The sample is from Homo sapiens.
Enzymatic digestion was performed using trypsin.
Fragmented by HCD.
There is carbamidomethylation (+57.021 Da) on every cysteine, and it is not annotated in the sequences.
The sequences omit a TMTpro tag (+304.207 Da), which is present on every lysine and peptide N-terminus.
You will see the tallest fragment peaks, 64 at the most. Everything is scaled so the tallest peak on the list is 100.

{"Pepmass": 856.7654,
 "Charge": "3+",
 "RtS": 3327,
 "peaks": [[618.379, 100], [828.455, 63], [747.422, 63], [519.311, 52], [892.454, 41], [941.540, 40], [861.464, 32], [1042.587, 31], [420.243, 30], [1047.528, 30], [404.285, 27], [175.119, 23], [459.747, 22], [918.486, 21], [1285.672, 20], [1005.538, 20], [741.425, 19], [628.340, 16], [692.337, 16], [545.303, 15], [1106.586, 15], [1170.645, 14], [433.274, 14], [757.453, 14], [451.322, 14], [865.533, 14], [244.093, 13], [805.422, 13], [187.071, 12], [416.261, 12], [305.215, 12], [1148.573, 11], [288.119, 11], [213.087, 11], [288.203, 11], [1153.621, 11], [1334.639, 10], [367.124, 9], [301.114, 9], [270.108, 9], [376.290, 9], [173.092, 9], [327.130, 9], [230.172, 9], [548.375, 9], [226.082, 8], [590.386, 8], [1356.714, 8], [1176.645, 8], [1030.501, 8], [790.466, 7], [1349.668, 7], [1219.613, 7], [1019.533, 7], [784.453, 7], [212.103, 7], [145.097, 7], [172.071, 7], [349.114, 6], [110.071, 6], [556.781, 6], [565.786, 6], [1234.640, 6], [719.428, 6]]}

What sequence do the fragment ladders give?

Taking the precursor at m/z 856.7654 with its charge of 3+, we get a neutral mass of 2567.274 Da.

y series, C-terminal end first, starting from the mass of water plus a proton (19.018):
y1 175.119: +156.101 = R
y2 288.203: +113.084 = L/I
y3 416.261: +128.058 = Q
y4 545.303: +129.042 = E
y5 692.337: +147.034 = M(+15.99)
y6 805.422: +113.085 = L/I
y7 892.454: +87.032 = S
y8 1005.538: +113.084 = L/I
y9 1106.586: +101.048 = T
y10 1234.640: +128.054 = Q
y11 1349.668: +115.028 = D
From the final y ion to the whole peptide (MH+): 1218.61 = unidentified residues

b series, reading in from the N-terminus, initial value a proton (1.007):
b1 420.243: +419.236 = D with the terminal +304.21
b2 519.311: +99.068 = V
b3 618.379: +99.068 = V
b4 747.422: +129.043 = E
b5 861.464: +114.042 = N
b6 918.486: +57.022 = G
b7 1047.528: +129.042 = E
b8 1148.573: +101.045 = T
b9 1219.613: +71.040 = A
b10 1334.639: +115.026 = D

Assigned peptide DVVENGETADQTLSLM[Oxidation]EQLR, theoretical mass 2567.271 Da. The steps do not tell L from I, so the letters chosen there are not shown by the ladders.

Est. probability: 99%
Fragment ions: b3 at 618.379, y7-CH4SO at 828.455, b4 at 747.422, b2 at 519.311, y7 at 892.454, y8-CH4SO at 941.540, b5 at 861.464, y9-CH4SO at 1042.587, b1 at 420.243, b7 at 1047.528, y1 at 175.119, b6 at 918.486, y11-CH4SO at 1285.672, y8 at 1005.538, y6-CH4SO at 741.425, y5-CH4SO at 628.340, y5 at 692.337, y4 at 545.303, y9 at 1106.586, y10-CH4SO at 1170.645, internal-EN at 244.093, y6 at 805.422, internal-GE at 187.071, y3 at 416.261, intact tag at 305.215, b8 at 1148.573, internal-GET at 288.119, y2 at 288.203, b10 at 1334.639, internal-ENG at 301.114, internal-GET-H2O at 270.108, internal-TA at 173.092, internal-EN-H2O at 226.082, a3 at 590.386, y12-CH4SO at 1356.714, b7-NH3 at 1030.501, y11 at 1349.668, b9 at 1219.613, a7 at 1019.533, internal-TA-CO at 145.097, internal-NG at 172.071, y10 at 1234.640, a4 at 719.428